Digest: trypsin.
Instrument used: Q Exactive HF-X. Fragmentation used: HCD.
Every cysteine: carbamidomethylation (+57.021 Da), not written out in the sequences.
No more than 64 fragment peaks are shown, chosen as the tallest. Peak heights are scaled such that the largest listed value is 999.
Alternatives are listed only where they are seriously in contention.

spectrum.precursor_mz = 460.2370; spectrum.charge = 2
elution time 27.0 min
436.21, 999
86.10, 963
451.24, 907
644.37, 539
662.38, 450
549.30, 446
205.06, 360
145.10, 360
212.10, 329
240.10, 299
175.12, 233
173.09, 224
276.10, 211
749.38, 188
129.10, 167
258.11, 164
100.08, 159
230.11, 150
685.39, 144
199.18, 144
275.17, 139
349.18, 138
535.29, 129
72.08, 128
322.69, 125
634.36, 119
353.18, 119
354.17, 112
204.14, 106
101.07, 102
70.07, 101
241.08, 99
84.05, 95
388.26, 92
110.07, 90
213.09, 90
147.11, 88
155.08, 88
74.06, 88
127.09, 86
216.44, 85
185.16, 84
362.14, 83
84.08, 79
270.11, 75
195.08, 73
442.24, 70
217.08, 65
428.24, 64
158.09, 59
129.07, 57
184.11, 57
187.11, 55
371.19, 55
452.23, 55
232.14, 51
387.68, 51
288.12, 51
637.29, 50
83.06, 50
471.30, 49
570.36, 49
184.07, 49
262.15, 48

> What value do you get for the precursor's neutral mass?
By the relation M = (m/z − 1.00728) × 2, M is 918.459 Da.

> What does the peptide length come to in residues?
9 residues in total.

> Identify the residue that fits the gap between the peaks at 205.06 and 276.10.
For a gap of 71.04, the match is alanine (A), with residue mass 71.04.

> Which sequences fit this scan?
M[Oxidation]GAPALTSR
Confidence: 95%
Other contenders: nothing close

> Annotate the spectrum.
y1+ +R (175.12), y2+ +S (262.15), y6+ (644.37), y6++ (322.69), b2+ +M[Oxidation]G (205.06), b3+ +A (276.10), y1-NH3+ (158.09), b3-CH4SO+ (212.10), prec-CH4SO++ (428.24), imm P (70.07), imm T (74.06), imm L/I (86.10)

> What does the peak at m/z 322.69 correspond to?
m/z 322.69, ion y6++, the last 6 residues (PALTSR), charge 2+.

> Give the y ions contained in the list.
y1, y2 and y6.